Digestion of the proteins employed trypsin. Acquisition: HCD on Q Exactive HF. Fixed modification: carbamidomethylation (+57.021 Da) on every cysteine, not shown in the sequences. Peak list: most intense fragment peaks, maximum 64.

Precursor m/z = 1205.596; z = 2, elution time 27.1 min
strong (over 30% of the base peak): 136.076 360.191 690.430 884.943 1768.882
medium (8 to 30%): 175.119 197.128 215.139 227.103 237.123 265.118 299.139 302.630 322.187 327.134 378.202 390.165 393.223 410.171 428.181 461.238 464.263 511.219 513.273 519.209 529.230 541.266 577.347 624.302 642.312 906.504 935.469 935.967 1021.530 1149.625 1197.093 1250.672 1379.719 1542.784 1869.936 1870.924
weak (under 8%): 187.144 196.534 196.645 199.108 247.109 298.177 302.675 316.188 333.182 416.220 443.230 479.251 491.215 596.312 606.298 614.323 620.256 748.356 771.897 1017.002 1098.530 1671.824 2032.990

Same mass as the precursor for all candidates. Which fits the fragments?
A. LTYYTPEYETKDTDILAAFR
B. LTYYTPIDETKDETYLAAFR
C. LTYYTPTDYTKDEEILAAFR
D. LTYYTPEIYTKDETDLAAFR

Candidate A. Compare the matched b and y ions: 25 for A, 17 for B, 19 for C and 19 for D.

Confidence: very strong, 99%
Labelled peaks:
ion	m/z
Y immonium	136.076
y1	175.119
a2	187.144
b2-H2O	197.128
internal-TP	199.108
b2	215.139
internal-PE	227.103
internal-TY-CO	237.123
internal-TY-H2O	247.109
internal-TY	265.118
internal-YY-CO	299.139
y2	322.187
internal-YY	327.134
b3-H2O	360.191
b3	378.202
internal-PEY	390.165
y3	393.223
internal-TYY-H2O	410.171
internal-TYY	428.181
y4	464.263
internal-YTPE	491.215
a4	513.273
internal-PEYE	519.209
internal-TYYT	529.230
b4	541.266
y5	577.347
a5	614.323
internal-PEYET	620.256
b5-H2O	624.302
b5	642.312
y6	690.430
internal-PEYETK	748.356
y13^2+	771.897
y15^2+	884.943
y8	906.504
y16^2+	935.469
y16^2+ isotope	935.967
y17^2+	1017.002
y9	1021.530
y18^2+	1098.530
y10	1149.625
precursor-NH3^2+	1197.093
y11	1250.672
y12	1379.719
y13	1542.784
y14	1671.824
y15	1768.882
y16	1869.936
y16 isotope	1870.924
y17	2032.990